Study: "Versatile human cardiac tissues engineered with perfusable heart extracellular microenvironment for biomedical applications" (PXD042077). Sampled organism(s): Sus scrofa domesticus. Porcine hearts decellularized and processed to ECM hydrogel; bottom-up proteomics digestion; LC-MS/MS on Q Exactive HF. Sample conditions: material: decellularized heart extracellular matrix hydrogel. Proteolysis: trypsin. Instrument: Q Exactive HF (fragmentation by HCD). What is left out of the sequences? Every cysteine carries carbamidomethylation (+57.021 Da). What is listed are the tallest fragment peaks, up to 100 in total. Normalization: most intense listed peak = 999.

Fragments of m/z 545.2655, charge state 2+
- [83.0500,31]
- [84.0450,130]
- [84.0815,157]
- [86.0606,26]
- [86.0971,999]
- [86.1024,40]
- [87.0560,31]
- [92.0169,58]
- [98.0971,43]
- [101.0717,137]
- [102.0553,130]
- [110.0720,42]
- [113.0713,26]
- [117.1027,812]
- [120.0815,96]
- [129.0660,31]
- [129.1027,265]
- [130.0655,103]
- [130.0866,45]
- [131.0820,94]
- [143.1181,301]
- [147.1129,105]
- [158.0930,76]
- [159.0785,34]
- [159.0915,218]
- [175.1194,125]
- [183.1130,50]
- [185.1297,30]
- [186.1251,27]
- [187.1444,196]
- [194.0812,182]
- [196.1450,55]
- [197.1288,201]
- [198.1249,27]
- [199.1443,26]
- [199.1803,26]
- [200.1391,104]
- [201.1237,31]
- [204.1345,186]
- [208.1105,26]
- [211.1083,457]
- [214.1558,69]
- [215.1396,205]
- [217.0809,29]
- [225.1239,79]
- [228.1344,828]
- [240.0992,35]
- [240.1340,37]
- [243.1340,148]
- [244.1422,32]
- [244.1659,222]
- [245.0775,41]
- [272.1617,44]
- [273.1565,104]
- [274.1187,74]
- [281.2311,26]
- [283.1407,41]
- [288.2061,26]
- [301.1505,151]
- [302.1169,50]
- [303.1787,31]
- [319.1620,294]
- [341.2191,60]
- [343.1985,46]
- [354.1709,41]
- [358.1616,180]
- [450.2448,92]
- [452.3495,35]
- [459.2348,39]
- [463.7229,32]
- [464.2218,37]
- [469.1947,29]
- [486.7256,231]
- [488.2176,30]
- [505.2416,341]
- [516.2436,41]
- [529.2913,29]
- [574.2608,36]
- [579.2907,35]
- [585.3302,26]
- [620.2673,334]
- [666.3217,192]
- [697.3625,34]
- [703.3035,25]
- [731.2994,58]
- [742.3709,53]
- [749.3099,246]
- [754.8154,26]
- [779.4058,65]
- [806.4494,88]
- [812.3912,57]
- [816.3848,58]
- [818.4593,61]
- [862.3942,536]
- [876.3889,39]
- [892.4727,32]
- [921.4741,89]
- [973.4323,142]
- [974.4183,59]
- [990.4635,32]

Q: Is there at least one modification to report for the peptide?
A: Yes, modified as follows: formylation on S7.

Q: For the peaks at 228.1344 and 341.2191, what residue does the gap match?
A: That is a gap of 113.0847, so it matches leucine or isoleucine (L/I) (residue mass 113.0841).

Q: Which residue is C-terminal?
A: K (lysine).

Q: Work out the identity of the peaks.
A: imm. E-H2O at 84.0450, imm. K-NH3 at 84.0815, imm. L/I at 86.0971, imm. Q at 101.0717, imm. E at 102.0553, y1-H2O at 129.1027, y1-NH3 at 130.0866, y1 at 147.1129, imm. W at 159.0915, y2-H2O at 186.1251, a2 at 200.1391, y2 at 204.1345, b2-NH3 at 211.1083, int. LE-CO at 215.1396, int. ED-CO at 217.0809, int. LE-H2O at 225.1239, b2 at 228.1344, int. LE at 243.1340, int. ED at 245.0775, y3-H2O at 301.1505, y3 at 319.1620, b3 at 341.2191, int. LED at 358.1616, y8-H2O++ at 486.7256, y4-NH3 at 488.2176, y4 at 505.2416, y5 at 620.2673, y6-H2O at 731.2994, y6 at 749.3099, y7 at 862.3942, y8-NH3 at 973.4323

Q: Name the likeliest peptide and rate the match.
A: VQLEDWS(+27.99)GK
Match confidence: 90%

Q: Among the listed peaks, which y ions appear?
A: y1, y2, y3, y4, y5, y6 and y7.

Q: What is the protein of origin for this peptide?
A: Fibrinogen gamma chain (FGG, A0A8D1JIK3), residues 275 to 283 (shared; other genes: 1).

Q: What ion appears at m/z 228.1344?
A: The peak at m/z 228.1344 is assigned to b2, which represents the first 2 residues (VQ), charge 1+.

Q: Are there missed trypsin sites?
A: No missed sites.